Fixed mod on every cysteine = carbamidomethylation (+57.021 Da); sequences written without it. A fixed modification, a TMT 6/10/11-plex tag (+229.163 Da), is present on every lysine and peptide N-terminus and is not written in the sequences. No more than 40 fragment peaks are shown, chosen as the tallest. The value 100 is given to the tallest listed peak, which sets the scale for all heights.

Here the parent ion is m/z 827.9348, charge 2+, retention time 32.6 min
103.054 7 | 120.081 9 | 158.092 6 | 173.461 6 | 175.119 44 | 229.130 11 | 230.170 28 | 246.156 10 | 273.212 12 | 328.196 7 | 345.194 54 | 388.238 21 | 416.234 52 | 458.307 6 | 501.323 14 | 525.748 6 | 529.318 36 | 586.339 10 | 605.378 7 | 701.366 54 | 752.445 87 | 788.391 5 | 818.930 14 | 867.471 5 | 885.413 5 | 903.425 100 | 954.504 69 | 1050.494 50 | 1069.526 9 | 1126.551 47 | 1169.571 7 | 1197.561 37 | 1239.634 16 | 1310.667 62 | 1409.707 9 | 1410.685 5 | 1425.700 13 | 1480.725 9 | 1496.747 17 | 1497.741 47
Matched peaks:
* 175.119 = y_1
* 246.156 = y_2
* 458.307 = y_4
* 605.378 = y_5
* 752.445 = y_6
* 867.471 = y_7
* 954.504 = y_8
* 1069.526 = y_9
* 1126.551 = y_10
* 1239.634 = y_11
* 345.194 = b_1
* 416.234 = b_2
* 529.318 = b_3
* 586.339 = b_4
* 701.366 = b_5
* 788.391 = b_6
* 903.425 = b_7
* 1050.494 = b_8
* 1197.561 = b_9
* 1409.707 = b_11
* 158.092 = y_1-NH3
* 229.130 = y_2-NH3
* 328.196 = y_3-NH3
* 885.413 = b_7-H2O
* 388.238 = a_2
* 501.323 = a_3
* 1169.571 = a_9
* 818.930 = p-H2O++
* 120.081 = imm(F)
* 230.170 = cleaved tag
First choice: DAIGDSDFFLVAR
Match probability: 0.99
Other candidates: none found

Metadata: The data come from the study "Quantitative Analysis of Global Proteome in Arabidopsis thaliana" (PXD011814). The sample was obtained from Arabidopsis thaliana. Sample conditions: material: seedling. Peptides were produced with trypsin as the protease. These are HCD spectra acquired on Q Exactive.